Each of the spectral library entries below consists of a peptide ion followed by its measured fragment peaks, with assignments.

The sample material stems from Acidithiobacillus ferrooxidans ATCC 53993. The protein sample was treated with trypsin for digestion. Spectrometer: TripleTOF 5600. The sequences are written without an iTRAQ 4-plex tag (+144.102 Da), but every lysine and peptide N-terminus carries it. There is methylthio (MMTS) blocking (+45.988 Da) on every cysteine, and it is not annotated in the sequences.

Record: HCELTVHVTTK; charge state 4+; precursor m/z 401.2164
  101.091 ... 823
  102.055 ... 836 (immonium E)
  110.072 ... 10000 (immonium H)
  122.011 ... 1142
  130.081 ... 888
  145.110 ... 3284 (tag ion)
  158.062 ... 681
  173.129 ... 928
  175.118 ... 1150
  179.067 ... 1340
  181.069 ... 832
  209.141 ... 1848
  216.168 ... 1010
  237.134 ... 1427 (internal VH)
  244.176 ... 1508
  255.143 ... 928
  259.158 ... 991
  272.172 ... 1404
  274.183 ... 1041 (y1-NH3)
  276.151 ... 1158
  282.169 ... 2377 (b1)
  291.217 ... 7461 (y1)
  301.207 ... 880
  315.198 ... 872
  330.206 ... 618
  331.187 ... 833
  338.179 ... 975 (internal TVH)
  344.208 ... 640
  348.242 ... 950
  363.135 ... 770
  364.723 ... 612
  374.249 ... 611 (y2-H2O)
  392.260 ... 4575 (y2)
  398.257 ... 1039
  399.253 ... 1324
  404.299 ... 840
  409.212 ... 618
  414.284 ... 2783
  416.259 ... 1159
  431.162 ... 864 (b2)
  431.274 ... 706
  443.240 ... 785
  449.284 ... 666
  457.285 ... 666
  459.243 ... 715
  460.215 ... 903
  472.295 ... 1348
  473.294 ... 1437
  475.287 ... 1140
  480.238 ... 794
  493.309 ... 6968 (y3)
  503.298 ... 737
  507.261 ... 500
  514.269 ... 1483
  517.331 ... 615
  527.347 ... 595
  530.311 ... 642
  532.220 ... 681 (a3)
  559.258 ... 737
  560.199 ... 3362 (b3)
  574.344 ... 793
  584.324 ... 767
  592.371 ... 3259 (y4)
  602.330 ... 529
  611.323 ... 666
  628.382 ... 461
  645.310 ... 792
  673.291 ... 1989 (b4)
  685.396 ... 547
  687.379 ... 461
  708.348 ... 334
  711.403 ... 668
  728.396 ... 182
  729.407 ... 612
  729.438 ... 555 (y5)
  730.328 ... 293
  755.386 ... 166
  756.328 ... 2443 (b5-H2O)
  759.416 ... 181
  774.356 ... 626
  817.460 ... 217
  855.384 ... 223 (b6-H2O)
  985.547 ... 111
  1121.612 ... 111
Reliability: very strong, 99%